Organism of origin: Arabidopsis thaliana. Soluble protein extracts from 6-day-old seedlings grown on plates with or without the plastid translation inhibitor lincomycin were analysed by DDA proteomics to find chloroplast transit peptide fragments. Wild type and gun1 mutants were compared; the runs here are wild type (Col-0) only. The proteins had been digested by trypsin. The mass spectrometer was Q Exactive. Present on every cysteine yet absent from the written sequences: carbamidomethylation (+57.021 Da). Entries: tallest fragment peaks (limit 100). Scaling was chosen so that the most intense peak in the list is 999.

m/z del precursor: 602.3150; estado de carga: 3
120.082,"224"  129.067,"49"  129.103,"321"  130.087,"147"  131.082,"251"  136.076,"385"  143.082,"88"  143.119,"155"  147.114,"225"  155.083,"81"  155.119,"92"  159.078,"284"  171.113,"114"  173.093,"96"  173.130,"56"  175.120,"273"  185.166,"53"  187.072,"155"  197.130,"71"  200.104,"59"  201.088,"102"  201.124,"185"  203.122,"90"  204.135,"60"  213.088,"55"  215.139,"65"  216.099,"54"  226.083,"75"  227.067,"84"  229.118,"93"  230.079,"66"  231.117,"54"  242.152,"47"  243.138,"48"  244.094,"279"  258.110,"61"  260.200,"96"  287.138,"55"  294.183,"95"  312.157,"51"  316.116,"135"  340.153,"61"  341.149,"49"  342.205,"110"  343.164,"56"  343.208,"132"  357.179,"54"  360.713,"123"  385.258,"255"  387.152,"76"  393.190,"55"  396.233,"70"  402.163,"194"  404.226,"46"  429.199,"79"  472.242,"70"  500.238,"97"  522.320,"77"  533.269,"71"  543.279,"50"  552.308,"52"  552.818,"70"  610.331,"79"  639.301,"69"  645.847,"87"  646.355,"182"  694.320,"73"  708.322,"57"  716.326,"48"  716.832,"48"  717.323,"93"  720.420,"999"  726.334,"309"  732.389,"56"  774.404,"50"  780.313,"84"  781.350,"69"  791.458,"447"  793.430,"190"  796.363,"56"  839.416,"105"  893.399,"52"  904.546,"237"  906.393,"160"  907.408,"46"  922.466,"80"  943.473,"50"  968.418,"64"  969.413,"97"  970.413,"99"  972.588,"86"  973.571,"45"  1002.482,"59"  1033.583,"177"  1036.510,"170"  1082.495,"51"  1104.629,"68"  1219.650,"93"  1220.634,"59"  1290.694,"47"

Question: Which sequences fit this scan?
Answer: SAQDIAN[Deamidated]AELAPTHPIR
How sure: near certain, 99%

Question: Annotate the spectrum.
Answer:
720.420 → y6
791.458 → y7
159.078 → b2
175.120 → y1
385.258 → y3
131.082 → a2
904.546 → y8
402.163 → b4
1033.583 → y9
316.116 → int. N[Deamidated]AE
360.713 → y6++
1219.650 → y11
645.847 → y12++
610.331 → y11++
429.199 → int. N[Deamidated]AEL
522.320 → y4
387.152 → int. AN[Deamidated]AE
552.818 → y10++
396.233 → y7++
1104.629 → y10
258.110 → int. AN[Deamidated]A
287.138 → b3
357.179 → int. QDI
1290.694 → y12